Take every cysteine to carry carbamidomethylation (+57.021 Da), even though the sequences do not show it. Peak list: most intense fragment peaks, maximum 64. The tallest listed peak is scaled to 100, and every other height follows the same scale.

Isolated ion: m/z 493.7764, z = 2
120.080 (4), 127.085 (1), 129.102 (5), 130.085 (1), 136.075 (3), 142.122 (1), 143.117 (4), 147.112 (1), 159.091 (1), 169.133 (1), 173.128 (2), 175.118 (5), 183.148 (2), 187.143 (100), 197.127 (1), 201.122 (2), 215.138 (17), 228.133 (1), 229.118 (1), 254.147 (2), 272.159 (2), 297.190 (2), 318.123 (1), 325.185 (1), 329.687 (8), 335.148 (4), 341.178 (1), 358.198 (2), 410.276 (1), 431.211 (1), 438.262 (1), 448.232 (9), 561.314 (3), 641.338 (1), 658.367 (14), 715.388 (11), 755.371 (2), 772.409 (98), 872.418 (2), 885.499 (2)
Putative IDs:
  TLGGPILCR: 99%
Modifications: only the fixed ones
Molecular formula: C42H75N13O12S
Precursor mass error: +0.4 ppm
Explained intensity: 88%
Source protein: DIOX_N domain-containing protein (lin-40, O61907)
Precursor neutral mass: 985.538 Da
Order not fixed by the main ion series: none
Ions assigned:
175.118	y1
187.143	a2
197.127	b2-H2O
215.138	b2
228.133	internal LGG
254.147	b3-H2O
272.159	b3
318.123	y2-NH3
325.185	internal LGGP
329.687	y5 2+
335.148	y2
358.198	y6 2+
448.232	y3
561.314	y4
641.338	y5-NH3
658.367	y5
715.388	y6
772.409	y7
885.499	y8

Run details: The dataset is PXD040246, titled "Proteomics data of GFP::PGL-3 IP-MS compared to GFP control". The biological material was derived from Caenorhabditis elegans. Experimental condition: material: embryos; treatment: heat stress (26 °C); extract: GFP-Trap immunoprecipitation. Proteins were proteolysed with trypsin. The spectra come from Orbitrap Exploris 480, and fragmentation was by HCD.